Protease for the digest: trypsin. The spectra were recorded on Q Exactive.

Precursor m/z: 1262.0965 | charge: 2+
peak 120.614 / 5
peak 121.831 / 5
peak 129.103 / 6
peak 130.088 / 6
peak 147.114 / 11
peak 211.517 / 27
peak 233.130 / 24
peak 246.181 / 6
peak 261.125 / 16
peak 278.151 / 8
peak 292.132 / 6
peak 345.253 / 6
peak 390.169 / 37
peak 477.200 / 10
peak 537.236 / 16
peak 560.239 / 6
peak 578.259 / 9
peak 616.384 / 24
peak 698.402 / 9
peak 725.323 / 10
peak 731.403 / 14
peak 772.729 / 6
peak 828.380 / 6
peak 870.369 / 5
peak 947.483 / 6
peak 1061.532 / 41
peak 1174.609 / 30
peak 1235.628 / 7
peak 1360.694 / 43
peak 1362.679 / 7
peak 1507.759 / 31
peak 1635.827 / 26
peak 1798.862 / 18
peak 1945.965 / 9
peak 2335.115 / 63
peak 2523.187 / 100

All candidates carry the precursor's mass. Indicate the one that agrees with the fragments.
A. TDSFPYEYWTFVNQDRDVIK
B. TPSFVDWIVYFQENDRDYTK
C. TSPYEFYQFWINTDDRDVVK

It's C: TSPYEFYQFWINTDDRDVVK.

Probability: 99%
Interpreted peaks:
mz,ion
129.103,y1-H2O
130.088,y1-NH3
147.114,y1
233.130,internal PY-CO
246.181,y2
261.125,internal PY
292.132,internal YQ
345.253,y3
390.169,internal PYE
477.200,internal SPYE
537.236,internal PYEF
560.239,b5-H2O
578.259,b5
616.384,y5
725.323,b6
731.403,y6
870.369,b7-H2O
947.483,y8
1061.532,y9
1174.609,y10
1360.694,y11
1507.759,y12
1635.827,y13
1798.862,y14
1945.965,y15
2335.115,y18
2523.187,p